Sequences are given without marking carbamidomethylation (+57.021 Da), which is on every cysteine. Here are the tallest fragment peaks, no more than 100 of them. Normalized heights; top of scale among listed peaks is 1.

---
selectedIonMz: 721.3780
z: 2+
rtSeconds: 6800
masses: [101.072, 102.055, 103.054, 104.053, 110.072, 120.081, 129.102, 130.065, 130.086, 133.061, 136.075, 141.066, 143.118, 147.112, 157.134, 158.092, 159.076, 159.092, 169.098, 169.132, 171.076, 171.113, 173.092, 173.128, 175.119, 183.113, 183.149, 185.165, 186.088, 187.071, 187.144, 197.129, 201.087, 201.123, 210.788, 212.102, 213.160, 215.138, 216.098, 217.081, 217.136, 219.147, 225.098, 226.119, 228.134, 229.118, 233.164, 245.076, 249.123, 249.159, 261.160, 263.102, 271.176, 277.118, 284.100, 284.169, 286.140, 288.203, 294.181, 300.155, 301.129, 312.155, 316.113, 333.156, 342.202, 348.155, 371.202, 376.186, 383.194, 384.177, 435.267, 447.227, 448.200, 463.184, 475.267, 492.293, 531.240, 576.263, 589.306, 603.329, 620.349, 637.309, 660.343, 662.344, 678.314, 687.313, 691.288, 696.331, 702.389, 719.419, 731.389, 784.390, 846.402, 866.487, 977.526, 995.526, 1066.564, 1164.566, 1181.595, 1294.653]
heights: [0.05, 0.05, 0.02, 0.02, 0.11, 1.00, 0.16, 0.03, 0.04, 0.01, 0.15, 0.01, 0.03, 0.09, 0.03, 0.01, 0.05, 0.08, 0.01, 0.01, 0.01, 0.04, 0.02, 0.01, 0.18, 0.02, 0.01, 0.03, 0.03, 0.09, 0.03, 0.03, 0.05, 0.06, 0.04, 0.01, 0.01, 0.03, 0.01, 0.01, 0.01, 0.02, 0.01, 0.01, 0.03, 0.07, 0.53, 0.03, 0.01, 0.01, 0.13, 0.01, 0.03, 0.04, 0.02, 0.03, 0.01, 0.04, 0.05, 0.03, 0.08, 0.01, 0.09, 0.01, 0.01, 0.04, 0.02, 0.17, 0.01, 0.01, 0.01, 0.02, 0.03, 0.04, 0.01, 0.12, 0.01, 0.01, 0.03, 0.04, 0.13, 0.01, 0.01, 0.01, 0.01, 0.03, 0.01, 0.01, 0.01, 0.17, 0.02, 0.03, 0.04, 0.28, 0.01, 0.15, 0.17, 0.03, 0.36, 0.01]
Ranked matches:
* FLDAEFVQGFIR, almost certain, 99%
Modified residues: none; Formula: C69H100N16O18; Theoretical neutral mass: 1440.7402 Da; Bond coverage: 10 of 11; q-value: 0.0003
Matched peaks: 175.119 [y1], 288.203 [y2], 435.267 [y3], 492.293 [y4], 620.349 [y5], 719.419 [y6], 866.487 [y7], 995.526 [y8], 1066.564 [y9], 1181.595 [y10], 261.160 [b2], 376.186 [b3], 447.227 [b4], 576.263 [b5], 158.092 [y1-17], 271.176 [y2-17], 475.267 [y4-17], 603.329 [y5-17], 702.389 [y6-17], 977.526 [y8-18], 1164.566 [y10-17], 233.164 [a2], 159.076 [int(DA-28)], 173.092 [int(AE-28)], 186.088 [int(QG)], 187.071 [int(DA)], 201.087 [int(AE)], 201.123 [int(LD-28)], 228.134 [int(VQ)], 229.118 [int(LD)], 249.123 [int(EF-28)], 277.118 [int(EF)], 300.155 [int(LDA)], 316.113 [int(DAE)], 333.156 [int(QGF)], 348.155 [int(AEF)], 463.184 [int(DAEF)], 101.072 [imm. Q], 102.055 [imm. E], 120.081 [imm. F]

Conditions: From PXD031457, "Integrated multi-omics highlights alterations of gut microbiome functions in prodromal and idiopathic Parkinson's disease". Recorded for this sample: organism: human gut metagenome; material: feces. Proteins were cut into peptides with trypsin. Run on Q Exactive HF.